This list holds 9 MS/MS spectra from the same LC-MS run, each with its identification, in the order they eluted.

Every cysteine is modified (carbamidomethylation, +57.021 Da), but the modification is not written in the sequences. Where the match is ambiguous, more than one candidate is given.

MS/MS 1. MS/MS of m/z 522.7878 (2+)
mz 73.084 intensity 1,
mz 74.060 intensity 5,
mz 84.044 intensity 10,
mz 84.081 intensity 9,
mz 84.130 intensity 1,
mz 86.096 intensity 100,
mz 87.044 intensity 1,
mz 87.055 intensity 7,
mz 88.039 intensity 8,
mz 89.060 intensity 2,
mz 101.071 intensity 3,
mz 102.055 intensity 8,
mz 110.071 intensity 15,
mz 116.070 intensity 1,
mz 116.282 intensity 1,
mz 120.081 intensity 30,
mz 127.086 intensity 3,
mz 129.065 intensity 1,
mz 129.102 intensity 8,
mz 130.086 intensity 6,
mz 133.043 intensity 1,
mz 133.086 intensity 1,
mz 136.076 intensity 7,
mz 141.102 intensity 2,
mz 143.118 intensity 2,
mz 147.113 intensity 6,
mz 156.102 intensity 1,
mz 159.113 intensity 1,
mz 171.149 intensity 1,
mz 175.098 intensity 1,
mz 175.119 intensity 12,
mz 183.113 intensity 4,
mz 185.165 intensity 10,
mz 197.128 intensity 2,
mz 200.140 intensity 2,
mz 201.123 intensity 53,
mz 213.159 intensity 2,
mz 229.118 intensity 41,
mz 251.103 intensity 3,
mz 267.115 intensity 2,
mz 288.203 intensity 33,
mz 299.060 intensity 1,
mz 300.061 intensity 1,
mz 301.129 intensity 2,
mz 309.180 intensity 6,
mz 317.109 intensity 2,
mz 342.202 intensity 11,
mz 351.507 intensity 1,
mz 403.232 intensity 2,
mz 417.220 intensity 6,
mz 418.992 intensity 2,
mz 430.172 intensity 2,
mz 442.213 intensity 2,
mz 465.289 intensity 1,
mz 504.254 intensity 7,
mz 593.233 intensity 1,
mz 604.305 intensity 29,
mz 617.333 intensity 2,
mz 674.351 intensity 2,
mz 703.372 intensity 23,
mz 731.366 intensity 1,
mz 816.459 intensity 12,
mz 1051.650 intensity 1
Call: DLLVSNDIR
Certainty: very high, 99%
Matched peaks:
mz,ion
175.119,y1
288.203,y2
403.232,y3
604.305,y5
703.372,y6
816.459,y7
229.118,b2
342.202,b3
88.039,a1
201.123,a2
185.165,internal-LV-CO
213.159,internal-LV
317.109,internal-SND
86.096,immonium L/I
87.055,immonium N
Apparently also in the isolation window: YHEYPFNLSGGQR (3+), giving b2 301.129, y4 417.220, b3 430.172, y5 504.254, b4 593.233, y6 617.333

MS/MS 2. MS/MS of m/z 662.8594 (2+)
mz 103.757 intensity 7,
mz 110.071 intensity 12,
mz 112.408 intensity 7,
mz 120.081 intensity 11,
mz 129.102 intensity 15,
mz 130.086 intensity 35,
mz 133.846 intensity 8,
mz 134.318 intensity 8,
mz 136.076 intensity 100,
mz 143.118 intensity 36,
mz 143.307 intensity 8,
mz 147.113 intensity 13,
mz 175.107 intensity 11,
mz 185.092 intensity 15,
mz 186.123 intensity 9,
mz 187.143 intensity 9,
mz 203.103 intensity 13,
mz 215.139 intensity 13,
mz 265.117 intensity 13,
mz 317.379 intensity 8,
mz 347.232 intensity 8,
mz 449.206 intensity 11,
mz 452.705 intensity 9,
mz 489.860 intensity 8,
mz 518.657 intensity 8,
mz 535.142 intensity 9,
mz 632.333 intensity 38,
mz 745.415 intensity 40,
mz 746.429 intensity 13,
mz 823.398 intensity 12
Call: TTYTLLSGNNIK
Certainty: high, 90%
Matched peaks:
mz,ion
147.113,y1
632.333,y6
745.415,y7
203.103,b2
129.102,y1-H2O
130.086,y1-NH3
185.092,b2-H2O
449.206,b4-H2O
175.107,a2
187.143,internal-TL-CO
215.139,internal-TL
265.117,internal-TY
136.076,immonium Y

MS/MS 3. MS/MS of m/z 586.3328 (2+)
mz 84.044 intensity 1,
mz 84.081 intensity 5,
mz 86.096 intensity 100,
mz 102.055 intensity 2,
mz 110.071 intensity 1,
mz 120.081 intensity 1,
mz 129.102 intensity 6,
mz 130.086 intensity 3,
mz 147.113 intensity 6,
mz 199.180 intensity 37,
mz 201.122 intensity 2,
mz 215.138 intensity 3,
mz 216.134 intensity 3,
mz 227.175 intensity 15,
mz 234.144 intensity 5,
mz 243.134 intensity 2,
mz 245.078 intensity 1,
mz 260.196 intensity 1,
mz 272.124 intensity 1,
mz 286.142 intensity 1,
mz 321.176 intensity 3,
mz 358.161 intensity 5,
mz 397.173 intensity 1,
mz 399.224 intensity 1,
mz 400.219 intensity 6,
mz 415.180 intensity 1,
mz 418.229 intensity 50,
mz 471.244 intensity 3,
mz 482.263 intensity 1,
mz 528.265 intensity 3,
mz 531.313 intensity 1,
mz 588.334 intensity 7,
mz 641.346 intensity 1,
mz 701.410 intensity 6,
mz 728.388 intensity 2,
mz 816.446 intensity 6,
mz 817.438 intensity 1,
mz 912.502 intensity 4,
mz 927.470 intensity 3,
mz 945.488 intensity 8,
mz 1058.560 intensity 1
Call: ILEDLGIPSSK
Certainty: very high, 99%
Matched peaks:
mz,ion
147.113,y1
234.144,y2
321.176,y3
418.229,y4
531.313,y5
588.334,y6
816.446,y8
945.488,y9
227.175,b2
471.244,b4
641.346,b6
129.102,y1-H2O
130.086,y1-NH3
216.134,y2-H2O
400.219,y4-H2O
927.470,y9-H2O
199.180,a2
215.138,internal-LE-CO
243.134,internal-LE
245.078,internal-ED
272.124,internal-PSS
358.161,internal-LED
399.224,internal-DLGI
415.180,internal-EDLG
84.044,immonium E-H2O
84.081,immonium K-NH3
86.096,immonium L/I
102.055,immonium E

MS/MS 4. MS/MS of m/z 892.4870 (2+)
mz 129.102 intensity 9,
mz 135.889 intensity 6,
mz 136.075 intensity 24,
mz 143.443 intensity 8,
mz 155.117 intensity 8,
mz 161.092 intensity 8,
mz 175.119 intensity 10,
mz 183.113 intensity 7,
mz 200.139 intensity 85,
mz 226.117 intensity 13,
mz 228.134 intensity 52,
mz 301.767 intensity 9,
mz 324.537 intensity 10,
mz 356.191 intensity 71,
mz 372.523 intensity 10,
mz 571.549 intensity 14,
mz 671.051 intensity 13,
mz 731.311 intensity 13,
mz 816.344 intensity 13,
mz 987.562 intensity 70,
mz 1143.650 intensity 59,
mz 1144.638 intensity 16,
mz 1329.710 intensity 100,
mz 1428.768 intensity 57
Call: NIQVGEGVSANNTVLLR
Certainty: high, 90%
Matched peaks:
mz,ion
175.119,y1
987.562,y9
1143.650,y11
1329.710,y13
1428.768,y14
228.134,b2
356.191,b3
200.139,a2

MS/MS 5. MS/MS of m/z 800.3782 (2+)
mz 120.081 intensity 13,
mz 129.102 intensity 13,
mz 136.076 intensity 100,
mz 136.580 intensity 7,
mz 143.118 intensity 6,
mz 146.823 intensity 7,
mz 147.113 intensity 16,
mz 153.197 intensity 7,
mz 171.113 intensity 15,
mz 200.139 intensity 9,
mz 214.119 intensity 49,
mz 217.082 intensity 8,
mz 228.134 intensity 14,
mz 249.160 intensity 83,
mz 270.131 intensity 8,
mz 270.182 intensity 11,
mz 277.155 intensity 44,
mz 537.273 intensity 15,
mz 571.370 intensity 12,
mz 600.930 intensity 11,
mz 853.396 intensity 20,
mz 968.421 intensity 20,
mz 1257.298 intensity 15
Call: YLLNGADGMQFNEK
Certainty: high, 90%
Matched peaks:
mz,ion
147.113,y1
537.273,y4
853.396,y7
968.421,y8
277.155,b2
129.102,y1-H2O
249.160,a2
200.139,internal-LN-CO
228.134,internal-LN
120.081,immonium F
136.076,immonium Y

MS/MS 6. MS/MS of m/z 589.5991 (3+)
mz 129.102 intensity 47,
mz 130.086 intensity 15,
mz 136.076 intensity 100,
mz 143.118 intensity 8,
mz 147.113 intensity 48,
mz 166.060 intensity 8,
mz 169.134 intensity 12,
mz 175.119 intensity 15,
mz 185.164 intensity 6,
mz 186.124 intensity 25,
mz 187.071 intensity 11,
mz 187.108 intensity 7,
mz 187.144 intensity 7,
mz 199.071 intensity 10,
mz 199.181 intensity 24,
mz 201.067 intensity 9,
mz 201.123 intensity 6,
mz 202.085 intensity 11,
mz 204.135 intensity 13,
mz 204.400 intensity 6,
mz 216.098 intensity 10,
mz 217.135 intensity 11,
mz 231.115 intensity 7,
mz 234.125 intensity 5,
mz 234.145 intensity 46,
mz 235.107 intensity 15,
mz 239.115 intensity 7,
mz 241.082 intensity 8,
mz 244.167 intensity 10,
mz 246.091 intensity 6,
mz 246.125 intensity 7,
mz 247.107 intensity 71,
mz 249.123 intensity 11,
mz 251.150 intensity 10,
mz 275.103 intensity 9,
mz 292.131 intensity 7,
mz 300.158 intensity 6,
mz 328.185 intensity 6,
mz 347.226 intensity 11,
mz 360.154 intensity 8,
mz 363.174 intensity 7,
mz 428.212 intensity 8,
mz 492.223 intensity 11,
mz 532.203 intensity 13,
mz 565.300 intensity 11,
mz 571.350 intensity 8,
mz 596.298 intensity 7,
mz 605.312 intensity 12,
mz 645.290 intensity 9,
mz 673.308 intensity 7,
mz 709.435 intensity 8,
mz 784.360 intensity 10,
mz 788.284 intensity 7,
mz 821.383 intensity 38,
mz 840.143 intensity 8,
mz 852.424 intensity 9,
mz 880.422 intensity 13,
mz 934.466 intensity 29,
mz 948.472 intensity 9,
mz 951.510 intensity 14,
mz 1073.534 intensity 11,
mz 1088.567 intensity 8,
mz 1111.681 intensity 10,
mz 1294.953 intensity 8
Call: MNTDFSHITDIEGMR
Certainty: high, 90%
Matched peaks:
mz,ion
175.119,y1
492.223,y4
605.312,y5
821.383,y7
934.466,y8
246.091,b2

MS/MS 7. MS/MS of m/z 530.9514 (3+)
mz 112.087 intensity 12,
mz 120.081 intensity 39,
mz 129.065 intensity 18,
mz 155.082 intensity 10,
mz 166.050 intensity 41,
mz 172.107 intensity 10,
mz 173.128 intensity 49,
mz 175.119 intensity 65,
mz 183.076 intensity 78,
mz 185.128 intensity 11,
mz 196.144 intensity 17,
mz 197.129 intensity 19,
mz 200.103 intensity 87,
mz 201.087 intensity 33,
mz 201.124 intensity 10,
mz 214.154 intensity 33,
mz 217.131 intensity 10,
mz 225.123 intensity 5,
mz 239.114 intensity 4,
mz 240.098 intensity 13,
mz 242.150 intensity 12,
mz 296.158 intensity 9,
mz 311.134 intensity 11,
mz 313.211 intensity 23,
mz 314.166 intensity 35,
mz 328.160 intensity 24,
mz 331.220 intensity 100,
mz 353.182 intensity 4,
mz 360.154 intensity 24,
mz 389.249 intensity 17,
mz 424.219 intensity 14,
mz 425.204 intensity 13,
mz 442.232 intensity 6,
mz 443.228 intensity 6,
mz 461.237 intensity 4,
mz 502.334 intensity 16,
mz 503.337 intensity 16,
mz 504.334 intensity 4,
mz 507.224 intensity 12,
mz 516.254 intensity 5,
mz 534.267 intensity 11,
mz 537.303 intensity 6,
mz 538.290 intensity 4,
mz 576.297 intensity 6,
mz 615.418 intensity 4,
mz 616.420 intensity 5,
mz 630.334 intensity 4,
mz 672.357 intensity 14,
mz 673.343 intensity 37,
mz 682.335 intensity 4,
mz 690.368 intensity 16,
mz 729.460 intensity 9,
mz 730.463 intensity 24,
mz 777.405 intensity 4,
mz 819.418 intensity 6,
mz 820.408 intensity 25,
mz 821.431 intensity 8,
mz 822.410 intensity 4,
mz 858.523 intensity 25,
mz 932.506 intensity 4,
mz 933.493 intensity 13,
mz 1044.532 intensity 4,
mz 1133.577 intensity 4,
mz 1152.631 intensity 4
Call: AQQIAELFPFDRR
Certainty: high, 90%
Matched peaks:
mz,ion
175.119,y1
331.220,y2
690.368,y5
200.103,b2
328.160,b3
313.211,y2-H2O
672.357,y5-H2O
673.343,y5-NH3
819.418,y6-H2O
820.408,y6-NH3
932.506,y7-H2O
933.493,y7-NH3
1133.577,y9-NH3
183.076,b2-NH3
311.134,b3-NH3
424.219,b4-NH3
172.107,a2
185.128,internal-IA
201.087,internal-AE
214.154,internal-QI-CO
242.150,internal-QI
360.154,internal-PFD
442.232,internal-QIAE
461.237,internal-AELF
507.224,internal-FPFD
516.254,internal-PFDR
112.087,immonium R-NH3
120.081,immonium F

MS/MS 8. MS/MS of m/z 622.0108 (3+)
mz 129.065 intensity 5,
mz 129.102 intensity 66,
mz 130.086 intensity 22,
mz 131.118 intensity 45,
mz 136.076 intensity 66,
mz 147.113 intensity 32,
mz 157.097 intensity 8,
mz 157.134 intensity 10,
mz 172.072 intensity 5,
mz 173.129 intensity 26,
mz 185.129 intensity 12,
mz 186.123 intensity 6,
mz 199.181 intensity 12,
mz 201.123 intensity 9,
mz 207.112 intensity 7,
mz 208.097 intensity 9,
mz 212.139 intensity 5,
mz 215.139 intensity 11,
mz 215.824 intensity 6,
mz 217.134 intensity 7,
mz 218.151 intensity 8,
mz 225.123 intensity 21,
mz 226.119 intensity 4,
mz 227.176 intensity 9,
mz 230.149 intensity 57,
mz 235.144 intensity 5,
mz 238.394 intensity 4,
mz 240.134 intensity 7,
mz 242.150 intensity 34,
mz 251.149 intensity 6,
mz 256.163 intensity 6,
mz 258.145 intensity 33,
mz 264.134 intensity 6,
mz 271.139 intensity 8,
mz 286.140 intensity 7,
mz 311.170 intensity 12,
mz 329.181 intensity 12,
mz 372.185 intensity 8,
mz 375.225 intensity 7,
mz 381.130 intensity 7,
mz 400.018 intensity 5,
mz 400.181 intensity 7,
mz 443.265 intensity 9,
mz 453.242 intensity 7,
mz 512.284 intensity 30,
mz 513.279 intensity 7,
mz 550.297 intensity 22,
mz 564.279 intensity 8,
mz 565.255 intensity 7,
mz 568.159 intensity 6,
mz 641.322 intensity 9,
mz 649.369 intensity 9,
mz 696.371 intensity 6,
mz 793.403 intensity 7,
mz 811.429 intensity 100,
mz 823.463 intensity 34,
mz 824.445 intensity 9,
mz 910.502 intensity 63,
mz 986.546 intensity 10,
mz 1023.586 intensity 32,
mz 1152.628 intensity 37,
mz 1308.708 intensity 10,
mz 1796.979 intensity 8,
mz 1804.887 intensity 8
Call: IQSLNGVEIVGLEHLDK
Certainty: very high, 99%
Matched peaks:
mz,ion
147.113,y1
375.225,y3
512.284,y4
641.322,y5
811.429,y7
910.502,y8
1023.586,y9
1152.628,y10
1308.708,y12
242.150,b2
329.181,b3
129.102,y1-H2O
130.086,y1-NH3
225.123,b2-NH3
311.170,b3-H2O
271.139,internal-NGV
286.140,internal-GVE
372.185,internal-SLNG
400.181,internal-NGVE

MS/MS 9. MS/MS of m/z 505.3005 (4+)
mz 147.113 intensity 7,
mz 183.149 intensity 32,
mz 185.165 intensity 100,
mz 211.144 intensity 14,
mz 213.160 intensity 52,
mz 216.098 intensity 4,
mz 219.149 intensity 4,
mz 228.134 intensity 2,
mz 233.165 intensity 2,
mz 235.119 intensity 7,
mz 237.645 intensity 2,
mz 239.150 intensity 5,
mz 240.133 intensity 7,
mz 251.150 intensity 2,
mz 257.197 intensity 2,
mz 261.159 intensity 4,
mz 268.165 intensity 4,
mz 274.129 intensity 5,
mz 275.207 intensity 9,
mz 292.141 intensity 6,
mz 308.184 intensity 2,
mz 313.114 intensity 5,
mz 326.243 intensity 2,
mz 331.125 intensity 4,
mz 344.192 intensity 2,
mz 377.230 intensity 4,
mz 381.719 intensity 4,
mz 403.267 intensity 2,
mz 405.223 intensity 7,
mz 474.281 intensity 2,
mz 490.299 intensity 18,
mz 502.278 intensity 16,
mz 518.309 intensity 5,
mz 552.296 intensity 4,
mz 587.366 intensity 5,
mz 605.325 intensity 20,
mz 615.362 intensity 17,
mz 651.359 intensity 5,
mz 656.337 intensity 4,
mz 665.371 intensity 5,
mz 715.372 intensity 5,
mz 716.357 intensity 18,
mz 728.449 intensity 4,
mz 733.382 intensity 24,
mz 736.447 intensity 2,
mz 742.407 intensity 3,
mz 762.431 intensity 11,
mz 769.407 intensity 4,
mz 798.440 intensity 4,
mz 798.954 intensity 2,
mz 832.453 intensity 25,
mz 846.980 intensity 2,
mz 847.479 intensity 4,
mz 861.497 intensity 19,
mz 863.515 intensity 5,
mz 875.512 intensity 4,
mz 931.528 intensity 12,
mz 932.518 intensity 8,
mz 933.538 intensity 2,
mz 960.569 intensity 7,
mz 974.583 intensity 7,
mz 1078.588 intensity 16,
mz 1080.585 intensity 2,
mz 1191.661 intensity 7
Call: IVLPLGPHLFVVQDSQKK
Certainty: very high, 99%
Matched peaks:
mz,ion
147.113,y1
275.207,y2
403.267,y3
490.299,y4
605.325,y5
733.382,y6
832.453,y7
931.528,y8
1078.588,y9
1191.661,y10
798.440,y14^2+
846.980,y15^2+
213.160,b2
326.243,b3
257.197,y2-H2O
715.372,y6-H2O
716.357,y6-NH3
185.165,a2
183.149,internal-LP-CO
211.144,internal-LP
216.098,internal-SQ
228.134,internal-VQ
233.165,internal-LF-CO
235.119,internal-PH
251.150,internal-HL
261.159,internal-LF
268.165,internal-PLG
292.141,internal-GPH
313.114,internal-QDS-H2O
331.125,internal-QDS
344.192,internal-SQK
405.223,internal-LGPH
502.278,internal-PLGPH
615.362,internal-PLGPHL

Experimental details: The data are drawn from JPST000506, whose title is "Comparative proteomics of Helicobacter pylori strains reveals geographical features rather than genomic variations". Recorded for this sample: organism: Helicobacter pylori. The protein sample was treated with trypsin for digestion.